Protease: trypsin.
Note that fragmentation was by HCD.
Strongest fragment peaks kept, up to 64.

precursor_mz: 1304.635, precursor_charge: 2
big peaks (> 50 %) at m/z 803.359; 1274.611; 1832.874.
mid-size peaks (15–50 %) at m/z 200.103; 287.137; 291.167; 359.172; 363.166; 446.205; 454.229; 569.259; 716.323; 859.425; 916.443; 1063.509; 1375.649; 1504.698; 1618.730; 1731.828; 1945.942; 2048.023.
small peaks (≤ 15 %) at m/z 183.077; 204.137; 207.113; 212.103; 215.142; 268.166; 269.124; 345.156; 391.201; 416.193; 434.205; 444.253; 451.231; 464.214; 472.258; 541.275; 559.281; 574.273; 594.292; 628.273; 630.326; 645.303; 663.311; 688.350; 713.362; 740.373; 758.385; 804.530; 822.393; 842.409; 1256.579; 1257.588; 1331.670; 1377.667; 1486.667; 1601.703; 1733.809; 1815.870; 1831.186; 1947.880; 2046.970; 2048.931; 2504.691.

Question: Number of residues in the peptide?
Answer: Its length is 23 residues.

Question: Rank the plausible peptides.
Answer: AQSFQTITLNETPNFISFDYSGK
ID confidence: firm

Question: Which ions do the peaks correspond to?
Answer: b2-17 (183.077), b2 (200.103), y2 (204.137), int PN (212.103), int TI (215.142), b3-18 (269.124), b3 (287.137), y3 (291.167), int QSF-18 (345.156), int PNF (359.172), int QSF (363.166), b4-18 (416.193), b4 (434.205), y4 (454.229), int SFQT (464.214), int PNFI (472.258), y5 (569.259), b6-18 (645.303), b6 (663.311), y6 (716.323), b7-18 (758.385), y7 (803.359), b8-18 (859.425), y8 (916.443), y9 (1063.509), y11-18 (1256.579), y11-17 (1257.588), y11 (1274.611), y12 (1375.649), y13-18 (1486.667), y13 (1504.698), y14-17 (1601.703), y14 (1618.730), y15 (1731.828), y16-17 (1815.870), y16 (1832.874), y17 (1945.942)

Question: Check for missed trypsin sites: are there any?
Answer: No.

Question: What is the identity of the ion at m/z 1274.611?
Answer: The peak at m/z 1274.611 is y11: the last 11 residues (PNFISFDYSGK), charge 1+.

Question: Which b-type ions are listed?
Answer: b2, b3, b4 and b6.